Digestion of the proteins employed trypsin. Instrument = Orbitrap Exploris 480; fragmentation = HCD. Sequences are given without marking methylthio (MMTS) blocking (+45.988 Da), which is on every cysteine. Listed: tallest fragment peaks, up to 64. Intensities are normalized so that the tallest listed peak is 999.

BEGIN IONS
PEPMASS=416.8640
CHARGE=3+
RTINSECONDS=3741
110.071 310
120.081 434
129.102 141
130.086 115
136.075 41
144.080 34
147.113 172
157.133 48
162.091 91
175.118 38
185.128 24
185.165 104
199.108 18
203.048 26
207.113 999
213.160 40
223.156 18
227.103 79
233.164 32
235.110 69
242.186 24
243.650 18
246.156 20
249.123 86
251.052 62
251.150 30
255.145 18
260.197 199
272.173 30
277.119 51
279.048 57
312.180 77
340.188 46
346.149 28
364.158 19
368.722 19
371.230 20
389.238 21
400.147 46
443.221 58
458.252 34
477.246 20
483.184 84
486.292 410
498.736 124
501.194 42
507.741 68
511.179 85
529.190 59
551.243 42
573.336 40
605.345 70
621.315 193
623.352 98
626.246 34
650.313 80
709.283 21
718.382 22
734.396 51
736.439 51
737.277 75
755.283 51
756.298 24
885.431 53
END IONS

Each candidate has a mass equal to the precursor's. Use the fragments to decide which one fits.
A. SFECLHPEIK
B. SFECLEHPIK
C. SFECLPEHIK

The answer is SFECLHPEIK, option A.

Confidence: high
Labelled peaks: imm H = 110.07 | imm F = 120.08 | y1-H2O = 129.10 | y1-NH3 = 130.09 | y1 = 147.11 | internal-PE-CO = 199.11 | a2 = 207.11 | internal-LH-CO = 223.16 | internal-PE = 227.10 | b2 = 235.11 | y2-H2O = 242.19 | y4(2+) = 243.65 | internal-FE-CO = 249.12 | internal-EC-CO = 251.05 | internal-LH = 251.15 | y2 = 260.20 | internal-FE = 277.12 | internal-EC = 279.05 | y5(2+) = 312.18 | internal-PEI = 340.19 | y6(2+) = 368.72 | y3-H2O = 371.23 | y3 = 389.24 | internal-CLH = 400.15 | y7(2+) = 443.22 | internal-LHPE = 477.25 | y4 = 486.29 | y8-H2O(2+) = 498.74 | y8(2+) = 507.74 | internal-ECLH = 529.19 | y5-H2O = 605.35 | y5 = 623.35 | y6 = 736.44 | y7 = 885.43